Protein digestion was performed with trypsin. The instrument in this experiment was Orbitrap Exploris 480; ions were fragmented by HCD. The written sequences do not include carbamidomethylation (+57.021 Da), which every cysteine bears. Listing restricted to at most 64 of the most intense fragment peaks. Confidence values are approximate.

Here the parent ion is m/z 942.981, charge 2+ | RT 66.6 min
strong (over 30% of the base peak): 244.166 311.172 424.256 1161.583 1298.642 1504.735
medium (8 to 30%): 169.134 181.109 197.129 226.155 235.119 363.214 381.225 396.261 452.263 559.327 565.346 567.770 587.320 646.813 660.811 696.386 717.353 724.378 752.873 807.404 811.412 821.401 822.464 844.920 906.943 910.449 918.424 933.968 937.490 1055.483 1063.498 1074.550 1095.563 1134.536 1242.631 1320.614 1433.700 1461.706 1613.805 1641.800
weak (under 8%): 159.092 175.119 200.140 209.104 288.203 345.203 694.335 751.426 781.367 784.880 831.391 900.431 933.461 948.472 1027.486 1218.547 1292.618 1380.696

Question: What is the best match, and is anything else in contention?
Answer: PVNLYHSHDAWLAHPK
Probability correct: 99%

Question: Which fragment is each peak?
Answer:
- y2 +PK, 244.166
- y3 +H, 381.225
- y4 +A, 452.263
- y5 +L, 565.346
- y6 +W, 751.426
- y7 +A, 822.464
- y8 +D, 937.490
- y9 +H, 1074.550
- y10 +S, 1161.583
- y11 +H, 1298.642
- y12 +Y, 1461.706
- y14 2+ +NL, 844.920
- b2 +PV, 197.129
- b3 +N, 311.172
- b4 +L, 424.256
- b5 +Y, 587.320
- b6 +H, 724.378
- b7 +S, 811.412
- b8 +H, 948.472
- b9 +D, 1063.498
- b10 +A, 1134.536
- b10 2+, 567.770
- b11 +W, 1320.614
- b11 2+, 660.811
- b12 +L, 1433.700
- b12 2+, 717.353
- b13 +A, 1504.735
- b13 2+, 752.873
- b14 +H, 1641.800
- b14 2+, 821.401
- y2-H2O, 226.155
- y3-H2O, 363.214
- a2, 169.134
- a4, 396.261
- a5, 559.327
- a6, 696.386
- a11, 1292.618
- a14, 1613.805
- precursor-H2O 2+, 933.968
- internal-AH-CO, 181.109
- internal-AH, 209.104
- internal-HP, 235.119
- W immonium, 159.092

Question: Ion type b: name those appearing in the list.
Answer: b2, b3, b4, b5, b6, b7, b8, b9, b10, b11, b12, b13 and b14.

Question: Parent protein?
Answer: Egg-specific protein (693022, Q17219), residues 493 to 508.

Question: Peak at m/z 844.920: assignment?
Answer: At m/z 844.920: y14 2+, corresponding to the last 14 residues (NLYHSHDAWLAHPK), charge 2+.